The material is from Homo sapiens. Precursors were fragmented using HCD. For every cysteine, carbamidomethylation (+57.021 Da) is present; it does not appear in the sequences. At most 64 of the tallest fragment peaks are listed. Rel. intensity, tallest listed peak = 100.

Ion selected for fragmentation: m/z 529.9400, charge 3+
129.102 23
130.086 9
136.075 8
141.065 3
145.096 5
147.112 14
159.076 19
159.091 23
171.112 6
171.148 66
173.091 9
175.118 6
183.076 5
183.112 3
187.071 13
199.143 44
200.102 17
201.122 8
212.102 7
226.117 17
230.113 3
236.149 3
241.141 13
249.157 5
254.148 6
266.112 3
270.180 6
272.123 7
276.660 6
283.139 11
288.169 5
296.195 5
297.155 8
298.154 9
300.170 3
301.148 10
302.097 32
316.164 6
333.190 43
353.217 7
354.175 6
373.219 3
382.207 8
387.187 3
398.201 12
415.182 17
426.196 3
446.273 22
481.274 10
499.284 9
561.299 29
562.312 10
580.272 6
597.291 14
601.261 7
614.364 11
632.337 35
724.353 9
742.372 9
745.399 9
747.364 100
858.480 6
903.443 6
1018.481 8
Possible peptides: {"VVAQTADGVDADLWK": "90%"}
Modifications: none | Chemical formula: C70H110N18O24 | Monoisotopic mass: 1586.7940 Da | Explained intensity: 73% | From protein: Multivesicular body subunit 12B (MVB12B, Q9H7P6) | Residues: 68-82 | Protein's organism: Homo sapiens | Neutral mass: 1586.798 Da
Peak assignments: {"y1-H2O": 129.102, "y1-NH3": 130.086, "internal TA-CO": 145.096, "y1": 147.112, "internal AD-CO": 159.076, "imm W": 159.091, "internal VA": 171.112, "a2": 171.148, "internal TA": 173.091, "internal AD": 187.071, "b2": 199.143, "internal AQ": 200.102, "internal QT-H2O": 212.102, "internal QT": 230.113, "b3": 270.180, "internal DGV": 272.123, "internal AQT-H2O": 283.139, "internal LW": 300.170, "internal AQT": 301.148, "internal DAD": 302.097, "y2-NH3": 316.164, "y2": 333.190, "internal DADL": 415.182, "y3": 446.273, "b5-H2O": 481.274, "b5": 499.284, "y4": 561.299, "y5": 632.337, "b8-H2O": 724.353, "b8": 742.372, "y6": 747.364, "y9": 1018.481}